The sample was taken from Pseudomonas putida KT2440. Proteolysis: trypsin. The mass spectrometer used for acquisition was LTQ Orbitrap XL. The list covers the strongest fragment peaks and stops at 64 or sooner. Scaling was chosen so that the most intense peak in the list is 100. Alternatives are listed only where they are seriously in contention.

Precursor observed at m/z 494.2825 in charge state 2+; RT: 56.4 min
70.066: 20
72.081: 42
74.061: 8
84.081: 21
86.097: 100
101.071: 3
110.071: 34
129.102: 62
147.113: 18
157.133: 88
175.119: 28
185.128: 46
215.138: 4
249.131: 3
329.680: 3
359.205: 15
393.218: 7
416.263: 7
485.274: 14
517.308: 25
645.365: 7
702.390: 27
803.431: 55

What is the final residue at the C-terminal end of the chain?
Arginine, R.

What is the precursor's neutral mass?
986.550 Da, calculated as (m/z − 1.00728) × 2.

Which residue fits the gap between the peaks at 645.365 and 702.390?
For a gap of 57.025, the match is glycine (G), with residue mass 57.021.

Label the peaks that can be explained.
74.06: immonium T
86.10: immonium L/I
101.07: immonium Q
157.13: a2
175.12: y1
185.13: b2
215.14: internal-LT
393.22: y8-H2O^2
416.26: y4
485.27: precursor-H2O^2
517.31: y5
645.37: y6
702.39: y7
803.43: y8

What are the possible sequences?
ALTGQTAGIR (0.99)

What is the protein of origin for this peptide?
Inositol-1-monophosphatase (suhB, Q88PL2), residues 179 to 188.

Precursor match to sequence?
We calculate m/z 494.2827, so the error is -0.5 ppm.

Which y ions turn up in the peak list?
y1, y4, y5, y6, y7 and y8.

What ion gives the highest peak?
m/z 86.097 = immonium L/I; the immonium ion of leucine or isoleucine.